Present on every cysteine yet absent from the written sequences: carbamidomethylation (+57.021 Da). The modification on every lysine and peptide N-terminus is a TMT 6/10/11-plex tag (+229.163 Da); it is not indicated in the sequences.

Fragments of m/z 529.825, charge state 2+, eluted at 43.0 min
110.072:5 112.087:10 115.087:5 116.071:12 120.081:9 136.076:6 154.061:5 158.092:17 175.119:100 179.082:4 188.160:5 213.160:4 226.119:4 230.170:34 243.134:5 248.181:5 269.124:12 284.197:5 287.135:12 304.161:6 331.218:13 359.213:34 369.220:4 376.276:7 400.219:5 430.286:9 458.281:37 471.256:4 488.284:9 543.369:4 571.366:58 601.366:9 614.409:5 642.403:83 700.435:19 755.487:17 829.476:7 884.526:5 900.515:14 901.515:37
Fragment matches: y1 at 175.119; y2 at 304.161; y4 at 488.284; y5 at 601.366; y6 at 700.435; b1 at 359.213; b2 at 458.281; b3 at 571.366; b4 at 642.403; b5 at 755.487; b6 at 884.526; y1-NH3 at 158.092; y2-NH3 at 287.135; y3-NH3 at 400.219; y4-NH3 at 471.256; a1 at 331.218; a2 at 430.286; a3 at 543.369; a4 at 614.409; int(VL) at 213.160; int(IE) at 243.134; int(VLA) at 284.197; immonium R-NH3 at 112.087; cleaved tag at 230.170
Match: EVLAIER (prob. 0.98)
Molecular formula: C44[13C]4H84N11[15N]O14; Theoretical neutral mass: 1057.6334 Da; Intensity explained: 78%; Bonds covered: 6 of 6; Observed mass: 1057.635 Da

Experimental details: Enzyme: trypsin.